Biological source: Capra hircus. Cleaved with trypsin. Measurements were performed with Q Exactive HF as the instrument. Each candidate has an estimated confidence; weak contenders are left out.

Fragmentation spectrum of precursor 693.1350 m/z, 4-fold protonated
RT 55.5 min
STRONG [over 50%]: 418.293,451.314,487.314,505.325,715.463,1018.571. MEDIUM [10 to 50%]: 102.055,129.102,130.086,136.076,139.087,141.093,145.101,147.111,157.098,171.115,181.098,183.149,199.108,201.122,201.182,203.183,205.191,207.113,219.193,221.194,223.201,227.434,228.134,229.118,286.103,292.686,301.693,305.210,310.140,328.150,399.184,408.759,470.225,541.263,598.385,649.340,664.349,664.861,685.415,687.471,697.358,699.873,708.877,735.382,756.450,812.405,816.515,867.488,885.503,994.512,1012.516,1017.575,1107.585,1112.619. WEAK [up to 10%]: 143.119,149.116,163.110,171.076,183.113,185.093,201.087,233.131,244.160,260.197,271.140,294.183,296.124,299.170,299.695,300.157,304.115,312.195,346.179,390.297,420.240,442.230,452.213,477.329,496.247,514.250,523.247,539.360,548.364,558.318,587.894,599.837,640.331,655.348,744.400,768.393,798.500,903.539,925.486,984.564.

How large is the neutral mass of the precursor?
2768.511 Da, which is the difference m/z − 1.00728 multiplied by 4.

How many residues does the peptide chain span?
It contains 22 residues.

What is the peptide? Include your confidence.
1. (+304.21)-LSPITSDPTEAAAVGAVEASFK(+304.21) | near certain

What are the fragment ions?
immonium E 102.055; internal VG-CO 129.102; internal VG 157.098; internal PT-H2O 181.098; internal PT 199.108; internal EA 201.087; internal VE-CO 201.122; internal AVG 228.134; internal VE 229.118; internal AAVG 299.170; y2++ 299.695; intact tag 305.210; internal PTE-H2O 310.140; internal PTE 328.150; a1+ 390.297; internal PTEA 399.184; b1+ 418.293; y1+ 451.314; internal PTEAA 470.225; a2+ 477.329; b2-H2O+ 487.314; b2+ 505.325; internal PITSD 514.250; y2+ 598.385; y3+ 685.415; a4+ 687.471; b4+ 715.463; y4+ 756.450; b5-H2O+ 798.500; b5+ 816.515; y5-H2O+ 867.488; y5+ 885.503; b6+ 903.539; y16-NH3++ 925.486; y6+ 984.564; b7+ 1018.571; y8+ 1112.619